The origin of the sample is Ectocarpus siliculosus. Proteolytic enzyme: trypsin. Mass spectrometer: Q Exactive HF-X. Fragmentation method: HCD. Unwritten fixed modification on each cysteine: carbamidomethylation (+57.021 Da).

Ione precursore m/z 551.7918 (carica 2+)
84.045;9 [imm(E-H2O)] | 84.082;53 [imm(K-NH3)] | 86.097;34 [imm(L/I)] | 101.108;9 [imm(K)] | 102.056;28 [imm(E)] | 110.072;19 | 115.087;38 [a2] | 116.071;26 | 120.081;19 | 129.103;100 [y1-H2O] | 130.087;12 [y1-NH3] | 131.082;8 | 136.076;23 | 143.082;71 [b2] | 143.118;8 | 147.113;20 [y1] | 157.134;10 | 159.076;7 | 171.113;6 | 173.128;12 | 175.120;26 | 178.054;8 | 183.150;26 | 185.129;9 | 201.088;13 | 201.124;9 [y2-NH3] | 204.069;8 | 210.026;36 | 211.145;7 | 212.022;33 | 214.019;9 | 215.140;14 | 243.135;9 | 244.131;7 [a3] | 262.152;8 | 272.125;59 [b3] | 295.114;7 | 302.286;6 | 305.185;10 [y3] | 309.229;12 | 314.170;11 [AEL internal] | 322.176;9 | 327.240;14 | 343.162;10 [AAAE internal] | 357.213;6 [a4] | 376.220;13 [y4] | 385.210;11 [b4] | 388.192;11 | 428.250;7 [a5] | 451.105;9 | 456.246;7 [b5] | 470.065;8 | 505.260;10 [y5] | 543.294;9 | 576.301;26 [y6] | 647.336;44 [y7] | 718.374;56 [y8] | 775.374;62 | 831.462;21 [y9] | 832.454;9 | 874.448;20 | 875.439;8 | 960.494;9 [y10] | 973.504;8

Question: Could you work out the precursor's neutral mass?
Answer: It comes to 1101.569 Da, via (m/z − 1.00728) × 2.

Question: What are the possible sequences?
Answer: AAELAAAEASAK, 99%

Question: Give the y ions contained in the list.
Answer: y1, y3, y4, y5, y6, y7, y8, y9 and y10.

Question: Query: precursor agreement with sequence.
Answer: The theoretical m/z is 551.7906, which gives an error of +2.2 ppm.